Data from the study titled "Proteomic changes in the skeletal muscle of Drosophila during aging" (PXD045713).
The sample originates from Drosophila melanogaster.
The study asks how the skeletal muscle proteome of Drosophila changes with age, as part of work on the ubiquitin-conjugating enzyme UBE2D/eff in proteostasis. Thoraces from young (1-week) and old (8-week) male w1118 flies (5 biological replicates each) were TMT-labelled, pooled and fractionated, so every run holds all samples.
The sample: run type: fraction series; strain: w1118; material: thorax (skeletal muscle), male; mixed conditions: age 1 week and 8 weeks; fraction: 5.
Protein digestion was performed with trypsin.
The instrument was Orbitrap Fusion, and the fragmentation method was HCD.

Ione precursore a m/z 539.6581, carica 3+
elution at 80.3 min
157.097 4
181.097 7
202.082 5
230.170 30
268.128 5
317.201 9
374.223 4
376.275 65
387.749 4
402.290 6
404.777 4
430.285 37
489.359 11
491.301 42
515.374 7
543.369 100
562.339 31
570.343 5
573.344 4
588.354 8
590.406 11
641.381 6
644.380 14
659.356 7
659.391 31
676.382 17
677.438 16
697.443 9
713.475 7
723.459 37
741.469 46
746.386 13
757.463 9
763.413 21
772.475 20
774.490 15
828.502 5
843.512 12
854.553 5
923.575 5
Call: [+229.1629]-SILPTLSNADK[+229.1629]
ID confidence: confident, 99%
Chemical formula: C66[13C]8H127N15[15N]2O22; Monoisotopic mass: 1615.9551 Da; Error: -1.6 ppm; Matched intensity: 70%; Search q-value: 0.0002; Protein match: Muscle-specific protein 300 kDa (Msp300, M9MRD1); Protein positions: 7208-7218; Protein's organism: Drosophila melanogaster; Neutral mass: 1615.952 Da; Residues the ladder does not order: P4-T5
Peak annotations: 376.275 y1, 491.301 y2, 562.339 y3, 676.382 y4, 763.413 y5, 317.201 b1, 430.285 b2, 543.369 b3, 741.469 b5, 854.553 b6, 659.356 y4-NH3, 746.386 y5-NH3, 723.459 b5-H2O, 923.575 b7-H2O, 402.290 a2, 515.374 a3, 713.475 a5, 202.082 SN internal, 230.170 whole tag